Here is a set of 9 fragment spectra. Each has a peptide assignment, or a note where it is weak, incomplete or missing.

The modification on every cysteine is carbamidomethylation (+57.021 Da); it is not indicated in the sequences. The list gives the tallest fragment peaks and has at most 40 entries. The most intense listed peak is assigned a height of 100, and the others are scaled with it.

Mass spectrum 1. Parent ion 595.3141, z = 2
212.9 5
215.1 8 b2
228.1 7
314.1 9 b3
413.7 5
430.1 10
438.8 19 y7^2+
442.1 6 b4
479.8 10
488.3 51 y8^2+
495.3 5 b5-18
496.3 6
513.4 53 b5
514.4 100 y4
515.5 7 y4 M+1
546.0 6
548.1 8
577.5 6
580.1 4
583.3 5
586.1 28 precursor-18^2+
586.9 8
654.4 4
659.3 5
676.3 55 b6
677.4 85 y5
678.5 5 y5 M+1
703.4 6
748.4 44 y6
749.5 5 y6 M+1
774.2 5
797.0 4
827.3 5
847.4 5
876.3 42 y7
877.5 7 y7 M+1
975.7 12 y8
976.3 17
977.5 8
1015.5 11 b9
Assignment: DVVQAYPE[+14.0157]VR, 0.85
Elemental formula: C53H84N14O17
Taxon: Homo sapiens

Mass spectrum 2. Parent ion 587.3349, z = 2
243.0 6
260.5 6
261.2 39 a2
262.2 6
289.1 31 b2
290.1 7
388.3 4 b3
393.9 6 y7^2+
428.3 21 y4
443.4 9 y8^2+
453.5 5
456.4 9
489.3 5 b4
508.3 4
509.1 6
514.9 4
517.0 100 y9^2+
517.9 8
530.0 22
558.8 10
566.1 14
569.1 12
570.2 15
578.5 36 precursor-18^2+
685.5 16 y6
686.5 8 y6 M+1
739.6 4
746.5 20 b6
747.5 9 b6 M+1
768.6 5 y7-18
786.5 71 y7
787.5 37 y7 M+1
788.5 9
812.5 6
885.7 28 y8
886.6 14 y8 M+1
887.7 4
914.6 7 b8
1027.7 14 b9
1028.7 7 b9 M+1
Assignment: [+26.0157]-DFVTTRPALK, 0.85
Taxon: Homo sapiens

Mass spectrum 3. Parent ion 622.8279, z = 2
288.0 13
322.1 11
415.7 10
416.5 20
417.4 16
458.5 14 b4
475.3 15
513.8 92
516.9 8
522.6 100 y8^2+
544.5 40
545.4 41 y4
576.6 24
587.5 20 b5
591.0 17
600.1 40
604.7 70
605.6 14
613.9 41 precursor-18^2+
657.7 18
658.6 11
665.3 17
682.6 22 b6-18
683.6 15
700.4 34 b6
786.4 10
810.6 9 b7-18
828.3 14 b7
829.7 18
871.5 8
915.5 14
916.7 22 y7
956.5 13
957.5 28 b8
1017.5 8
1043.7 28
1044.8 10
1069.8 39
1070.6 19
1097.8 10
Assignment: SIQEELQQ[+0.9840]LR, 0.75; SIQEELQ[+0.9840]QLR, 0.15
The doubt is over which residue is modified.
Taxon: Homo sapiens

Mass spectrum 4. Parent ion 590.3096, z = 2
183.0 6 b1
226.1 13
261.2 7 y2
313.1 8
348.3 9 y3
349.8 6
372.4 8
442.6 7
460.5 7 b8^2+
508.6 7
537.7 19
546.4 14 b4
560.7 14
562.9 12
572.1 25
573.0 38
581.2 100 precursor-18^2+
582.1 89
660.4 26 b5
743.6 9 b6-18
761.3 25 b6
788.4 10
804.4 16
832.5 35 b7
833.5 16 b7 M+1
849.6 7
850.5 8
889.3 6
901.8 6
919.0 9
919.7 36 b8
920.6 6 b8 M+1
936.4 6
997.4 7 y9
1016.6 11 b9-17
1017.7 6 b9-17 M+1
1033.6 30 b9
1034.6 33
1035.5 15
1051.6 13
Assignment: [+26.0157]-RLSYNTASNK, 0.80

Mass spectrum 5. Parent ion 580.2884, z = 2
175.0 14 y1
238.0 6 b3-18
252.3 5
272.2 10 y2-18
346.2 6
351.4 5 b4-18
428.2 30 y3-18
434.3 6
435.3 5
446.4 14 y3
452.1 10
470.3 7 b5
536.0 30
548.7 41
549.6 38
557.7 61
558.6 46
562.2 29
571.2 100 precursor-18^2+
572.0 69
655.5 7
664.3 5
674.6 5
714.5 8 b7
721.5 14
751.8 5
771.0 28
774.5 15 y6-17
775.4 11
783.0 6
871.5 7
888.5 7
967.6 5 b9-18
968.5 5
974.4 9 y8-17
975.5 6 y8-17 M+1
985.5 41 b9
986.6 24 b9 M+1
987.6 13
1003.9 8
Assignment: [+26.0157]-AASLTEDRDR, 0.35

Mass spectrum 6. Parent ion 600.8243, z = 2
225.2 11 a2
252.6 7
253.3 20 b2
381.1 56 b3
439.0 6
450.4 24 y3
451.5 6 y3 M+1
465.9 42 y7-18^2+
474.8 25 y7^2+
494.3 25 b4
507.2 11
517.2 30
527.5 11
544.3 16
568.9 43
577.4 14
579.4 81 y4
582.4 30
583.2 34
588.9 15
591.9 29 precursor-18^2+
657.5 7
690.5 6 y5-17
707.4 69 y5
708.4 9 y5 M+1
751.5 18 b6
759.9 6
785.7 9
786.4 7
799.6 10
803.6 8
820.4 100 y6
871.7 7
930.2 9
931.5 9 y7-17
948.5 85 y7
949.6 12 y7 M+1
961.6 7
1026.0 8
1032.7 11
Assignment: [+26.0157]-LLQLQEQM[+15.9949]R, 0.65

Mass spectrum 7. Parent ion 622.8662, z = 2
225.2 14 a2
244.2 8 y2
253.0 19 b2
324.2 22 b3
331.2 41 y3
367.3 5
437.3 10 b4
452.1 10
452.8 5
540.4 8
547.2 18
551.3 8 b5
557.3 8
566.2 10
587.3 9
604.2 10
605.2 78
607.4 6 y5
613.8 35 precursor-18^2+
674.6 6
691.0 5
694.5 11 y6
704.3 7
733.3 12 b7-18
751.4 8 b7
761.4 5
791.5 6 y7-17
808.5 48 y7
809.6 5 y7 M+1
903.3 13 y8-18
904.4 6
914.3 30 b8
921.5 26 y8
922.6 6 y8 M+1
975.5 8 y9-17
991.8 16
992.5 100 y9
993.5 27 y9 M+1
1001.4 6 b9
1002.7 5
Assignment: [+26.0157]-LLALNSLYSPK, 0.70

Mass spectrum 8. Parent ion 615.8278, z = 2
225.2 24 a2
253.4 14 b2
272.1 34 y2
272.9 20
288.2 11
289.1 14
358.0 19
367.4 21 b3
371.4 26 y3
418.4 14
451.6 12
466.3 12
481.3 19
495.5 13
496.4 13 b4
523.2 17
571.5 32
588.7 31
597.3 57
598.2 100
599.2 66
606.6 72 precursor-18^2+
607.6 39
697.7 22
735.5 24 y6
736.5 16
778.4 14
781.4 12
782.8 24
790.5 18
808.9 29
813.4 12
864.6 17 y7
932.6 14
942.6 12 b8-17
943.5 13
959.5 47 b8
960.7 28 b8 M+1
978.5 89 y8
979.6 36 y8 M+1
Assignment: [+26.0157]-LLNENSYVPR, 0.85
Taxon: Homo sapiens

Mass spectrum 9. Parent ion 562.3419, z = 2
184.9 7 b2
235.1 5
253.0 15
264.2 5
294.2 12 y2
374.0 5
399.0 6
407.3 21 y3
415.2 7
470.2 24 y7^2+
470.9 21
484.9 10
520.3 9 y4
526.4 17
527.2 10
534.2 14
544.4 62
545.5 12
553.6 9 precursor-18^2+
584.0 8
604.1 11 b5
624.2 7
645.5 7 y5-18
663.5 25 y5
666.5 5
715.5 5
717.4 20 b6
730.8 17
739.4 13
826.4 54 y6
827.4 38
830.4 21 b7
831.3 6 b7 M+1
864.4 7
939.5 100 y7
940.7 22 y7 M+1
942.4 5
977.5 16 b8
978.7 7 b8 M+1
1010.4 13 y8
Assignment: IAIYE[+14.0157]LLFK, 0.90
Elemental formula: C57H90N10O13
Taxon: Homo sapiens

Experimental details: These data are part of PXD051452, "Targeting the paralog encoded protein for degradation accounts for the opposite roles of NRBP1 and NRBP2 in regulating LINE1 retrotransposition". The sample was taken from Homo sapiens. Proteolysis was carried out with trypsin. Low-resolution MS/MS; allow 0.5 m/z on fragment masses.